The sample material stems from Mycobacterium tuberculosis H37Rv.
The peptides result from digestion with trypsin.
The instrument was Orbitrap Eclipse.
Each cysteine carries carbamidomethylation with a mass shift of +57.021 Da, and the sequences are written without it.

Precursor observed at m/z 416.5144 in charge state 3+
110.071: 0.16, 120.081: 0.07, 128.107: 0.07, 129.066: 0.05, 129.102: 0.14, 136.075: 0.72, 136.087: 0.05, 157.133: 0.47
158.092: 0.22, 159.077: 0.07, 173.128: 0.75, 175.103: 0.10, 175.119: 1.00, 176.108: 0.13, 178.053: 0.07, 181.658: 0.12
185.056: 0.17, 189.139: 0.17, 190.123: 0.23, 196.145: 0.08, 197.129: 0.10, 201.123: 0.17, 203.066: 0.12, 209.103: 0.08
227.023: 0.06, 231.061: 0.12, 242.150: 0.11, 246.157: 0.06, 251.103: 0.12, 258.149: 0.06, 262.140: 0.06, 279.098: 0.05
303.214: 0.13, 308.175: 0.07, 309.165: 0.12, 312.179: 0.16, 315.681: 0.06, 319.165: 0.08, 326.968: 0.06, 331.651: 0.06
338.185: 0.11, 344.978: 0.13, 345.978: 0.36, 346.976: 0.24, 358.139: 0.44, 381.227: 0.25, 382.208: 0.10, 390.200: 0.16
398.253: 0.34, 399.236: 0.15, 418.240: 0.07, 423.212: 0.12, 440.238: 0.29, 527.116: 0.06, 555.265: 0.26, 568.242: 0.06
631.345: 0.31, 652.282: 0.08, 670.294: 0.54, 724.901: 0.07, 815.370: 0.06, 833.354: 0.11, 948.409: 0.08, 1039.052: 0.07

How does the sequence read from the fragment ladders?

The precursor ion (m/z 416.5144, charge 3+) has a neutral mass of 1246.521 Da.

Reading from the C-terminal end, the y series starts at water plus a proton (19.018):
y1 175.119: +156.101 = R
y2 312.179: +137.060 = H
y3 440.238: +128.059 = Q
y4 555.265: +115.027 = D
y5 670.294: +115.029 = D
y6 833.354: +163.060 = Y
Going from the last y ion to the whole peptide (MH+): 414.17 = residues not identified by this step

From these steps alone: <414.17>YDDQHR.

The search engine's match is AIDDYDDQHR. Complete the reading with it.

AIDD weighs 414.175, for the gap of 414.17.
Peptide mass: 1246.521 Da (calculated).

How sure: very high
Peak assignments: immonium H = 110.071, immonium Y = 136.075, a2 = 157.133, y1-17 = 158.092, y1 = 175.119, y2 = 312.179, y3-17 = 423.212, y3 = 440.238, y4 = 555.265, y5-18 = 652.282, y5 = 670.294, y6 = 833.354